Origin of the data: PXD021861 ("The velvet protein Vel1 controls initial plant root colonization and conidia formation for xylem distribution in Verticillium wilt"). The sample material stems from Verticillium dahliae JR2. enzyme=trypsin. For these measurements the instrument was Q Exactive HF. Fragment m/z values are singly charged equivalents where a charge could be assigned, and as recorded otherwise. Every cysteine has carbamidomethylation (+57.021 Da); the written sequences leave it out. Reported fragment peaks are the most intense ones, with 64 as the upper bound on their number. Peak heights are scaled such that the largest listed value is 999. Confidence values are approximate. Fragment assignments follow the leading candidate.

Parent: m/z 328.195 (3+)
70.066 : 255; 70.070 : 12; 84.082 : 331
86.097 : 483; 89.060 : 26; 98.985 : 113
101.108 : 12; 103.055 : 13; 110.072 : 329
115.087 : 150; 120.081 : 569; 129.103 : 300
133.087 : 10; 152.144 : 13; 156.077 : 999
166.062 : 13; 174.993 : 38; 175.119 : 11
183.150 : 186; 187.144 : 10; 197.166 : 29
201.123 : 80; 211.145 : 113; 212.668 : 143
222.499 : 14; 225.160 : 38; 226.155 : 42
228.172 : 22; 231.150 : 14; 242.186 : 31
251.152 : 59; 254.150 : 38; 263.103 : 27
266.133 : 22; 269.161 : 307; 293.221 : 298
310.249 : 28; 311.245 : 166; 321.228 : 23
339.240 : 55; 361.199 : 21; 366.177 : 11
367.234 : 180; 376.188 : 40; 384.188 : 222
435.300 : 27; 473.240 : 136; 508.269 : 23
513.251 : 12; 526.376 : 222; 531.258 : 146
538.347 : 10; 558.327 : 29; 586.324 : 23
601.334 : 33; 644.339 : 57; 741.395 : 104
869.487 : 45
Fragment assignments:
- 156.08: y1
- 269.16: y2
- 384.19: y3
- 531.26: y4
- 266.13: y4²⁺
- 644.34: y5
- 741.40: y6
- 869.49: y7
- 242.19: b2
- 339.24: b3
- 251.15: y2-H2O
- 366.18: y3-H2O
- 513.25: y4-H2O
- 225.16: b2-NH3
- 321.23: b3-H2O
- 435.30: b4-NH3
- 311.25: a3
- 183.15: int(PL-CO)
- 211.15: int(PL)
- 226.16: int(KP)
- 263.10: int(FD)
- 376.19: int(LFD)
- 473.24: int(PLFD)
- 586.32: int(PLFDI)
- 70.07: immonium P
- 84.08: immonium K-NH3
- 86.10: immonium L/I
- 101.11: immonium K
- 110.07: immonium H
- 120.08: immonium F
What it could be:
#1 LKPLFDIH	confident, 99%
Elemental formula: C48H75N11O11; Matched intensity: 72%; Bond coverage: 7 of 7; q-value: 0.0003; Precursor neutral mass: 981.563 Da; Order not shown by the fragments: none